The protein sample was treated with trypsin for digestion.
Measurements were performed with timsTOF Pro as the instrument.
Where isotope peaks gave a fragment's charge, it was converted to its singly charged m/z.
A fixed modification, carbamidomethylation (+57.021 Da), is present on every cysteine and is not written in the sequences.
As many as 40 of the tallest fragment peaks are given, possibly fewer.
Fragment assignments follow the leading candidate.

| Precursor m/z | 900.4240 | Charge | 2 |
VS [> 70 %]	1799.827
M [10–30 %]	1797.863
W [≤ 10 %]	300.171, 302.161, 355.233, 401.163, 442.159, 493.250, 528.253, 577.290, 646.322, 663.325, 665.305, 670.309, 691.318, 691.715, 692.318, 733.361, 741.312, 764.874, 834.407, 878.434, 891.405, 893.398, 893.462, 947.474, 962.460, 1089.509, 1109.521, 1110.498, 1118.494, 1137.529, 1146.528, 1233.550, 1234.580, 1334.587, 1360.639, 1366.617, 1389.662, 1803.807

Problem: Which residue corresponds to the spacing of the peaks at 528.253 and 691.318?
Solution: Spacing 163.065 -> tyrosine (Y), residue mass 163.063.

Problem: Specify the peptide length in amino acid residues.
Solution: Length: 15 residues.

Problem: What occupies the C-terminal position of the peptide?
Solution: K = lysine.

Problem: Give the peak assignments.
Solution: 646.322: y6 | 733.361: y7 +S | 834.407: y8 +T | 962.460: y9 +Q | 1109.521: y10 +F | 528.253: b4 | 691.318: b5 +Y | 1366.617: b11 | 1233.550: b10-H2O | 663.325: a5 | 891.405: prec-H2O²⁺

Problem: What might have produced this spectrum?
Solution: HLYNYFQTSPDMGVK
Assignment confidence: 0.99
Also possible: none found

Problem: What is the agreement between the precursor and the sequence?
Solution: A theoretical m/z of 900.4247 puts the error at -0.8 ppm.

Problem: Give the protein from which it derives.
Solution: Predicted gene, 61592 (Gm61592, A0ABA7IW14), residues 387 to 401.

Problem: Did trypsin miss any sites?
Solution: Zero.